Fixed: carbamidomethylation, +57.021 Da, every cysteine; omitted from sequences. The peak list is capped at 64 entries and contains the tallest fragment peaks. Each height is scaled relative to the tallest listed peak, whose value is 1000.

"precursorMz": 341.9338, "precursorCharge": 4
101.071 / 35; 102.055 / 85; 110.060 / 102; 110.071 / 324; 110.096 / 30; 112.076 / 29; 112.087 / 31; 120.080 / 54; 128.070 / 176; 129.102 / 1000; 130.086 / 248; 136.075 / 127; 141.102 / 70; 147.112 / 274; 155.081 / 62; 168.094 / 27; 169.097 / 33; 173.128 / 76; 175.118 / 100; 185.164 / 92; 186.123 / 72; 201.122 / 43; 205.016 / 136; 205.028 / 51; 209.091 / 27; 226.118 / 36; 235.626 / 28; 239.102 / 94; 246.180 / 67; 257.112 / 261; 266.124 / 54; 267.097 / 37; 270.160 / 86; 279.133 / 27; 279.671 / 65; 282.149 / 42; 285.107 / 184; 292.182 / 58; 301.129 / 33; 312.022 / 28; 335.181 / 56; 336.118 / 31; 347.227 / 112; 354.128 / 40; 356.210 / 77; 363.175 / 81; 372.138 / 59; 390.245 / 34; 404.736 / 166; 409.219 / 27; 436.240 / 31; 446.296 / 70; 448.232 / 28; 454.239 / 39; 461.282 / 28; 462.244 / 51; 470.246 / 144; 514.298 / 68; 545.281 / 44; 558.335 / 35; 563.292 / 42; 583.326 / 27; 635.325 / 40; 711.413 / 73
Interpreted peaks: 147.112 [y1+] | 246.180 [y2+] | 347.227 [y3+] | 446.296 [y4+] | 292.182 [y5++] | 711.413 [y7+] | 356.210 [y7++] | 404.736 [y8++] | 270.160 [y8+++] | 285.107 [b2+] | 372.138 [b3+] | 279.133 [b5++] | 129.102 [y1-H2O+] | 130.086 [y1-NH3+] | 267.097 [b2-H2O+] | 354.128 [b3-H2O+] | 128.070 [a1+] | 257.112 [a2+] | 155.081 [int(PG)] | 173.128 [int(VT-CO)] | 186.123 [int(GK)] | 201.122 [int(VT)] | 226.118 [int(PGA)] | 266.124 [int(GAH)] | 363.175 [int(PGAH)] | 409.219 [int(AHVT)] | 462.244 [int(PGAHV)] | 563.292 [int(PGAHVT)] | 102.055 [immonium E] | 110.071 [immonium H]
Call: [Delta:H(2)C(2)]-EESGKPGAHVTVK (highly likely)
Calculated monoisotopic mass: 1363.7096 Da; Precursor error: -2.5 ppm; Intensity explained: 68%; Source protein: Heterogeneous nuclear ribonucleoproteins A2/B1 (Hnrnpa2b1, O88569); Location: 100-112; Taxon: Mus musculus; Order taken from the database: E1-E2, G4-K5, G7-A8

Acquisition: The biological material was derived from Mus musculus. The sample: genotype: wild type; treatment: anti-MCCA antibody pull-down. Digestion enzyme: trypsin. Peptides were fragmented with HCD and the spectra were recorded on Q Exactive.